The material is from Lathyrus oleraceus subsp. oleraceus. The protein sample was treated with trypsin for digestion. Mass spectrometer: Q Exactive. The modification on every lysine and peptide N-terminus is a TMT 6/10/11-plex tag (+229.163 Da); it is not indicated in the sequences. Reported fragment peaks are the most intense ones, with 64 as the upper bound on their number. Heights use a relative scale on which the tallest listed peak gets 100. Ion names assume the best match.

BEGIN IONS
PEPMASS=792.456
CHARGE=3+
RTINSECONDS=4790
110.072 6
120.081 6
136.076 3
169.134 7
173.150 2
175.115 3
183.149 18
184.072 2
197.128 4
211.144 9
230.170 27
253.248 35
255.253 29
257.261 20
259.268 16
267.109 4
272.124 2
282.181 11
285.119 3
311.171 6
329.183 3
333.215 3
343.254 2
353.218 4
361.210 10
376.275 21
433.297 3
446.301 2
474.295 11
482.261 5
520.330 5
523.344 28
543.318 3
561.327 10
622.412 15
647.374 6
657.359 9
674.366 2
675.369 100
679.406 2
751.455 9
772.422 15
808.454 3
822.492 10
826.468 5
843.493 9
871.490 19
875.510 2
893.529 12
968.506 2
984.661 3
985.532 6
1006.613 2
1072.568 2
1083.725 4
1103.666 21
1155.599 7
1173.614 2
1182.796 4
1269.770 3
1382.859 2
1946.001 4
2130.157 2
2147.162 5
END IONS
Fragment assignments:
376.275 → y1
523.344 → y2
622.412 → y3
751.455 → y4
822.492 → y5
893.529 → y6
1006.613 → y7
1103.666 → y8
361.210 → b1
474.295 → b2
561.327 → b3
675.369 → b4
772.422 → b5
871.490 → b6
985.532 → b7
1072.568 → b8
1173.614 → b9
875.510 → y6-H2O
543.318 → b3-H2O
657.359 → b4-H2O
968.506 → b7-NH3
1155.599 → b9-H2O
333.215 → a1
446.301 → a2
647.374 → a4
843.493 → a6
169.134 → PV-CO internal
183.149 → PI-CO internal
197.128 → PV internal
211.144 → PI internal
272.124 → AAE internal
282.181 → PIA internal
311.171 → NPV internal
353.218 → PIAA internal
482.261 → PIAAE internal
120.081 → immonium F
230.170 → tag ion
Likeliest peptide: MISNPVNSTVPIAAEVFK [high]
Formula: C102[13C]8H181N23[15N]2O30S; Intensity explained: 71%; Bonds covered: 17 of 17; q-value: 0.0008; Protein: Malate dehydrogenase (KIW84_044187, A0A9D5AQ33); Organism: Pisum sativum; Cleavage: one end was not made by the enzyme; Order taken from the database: none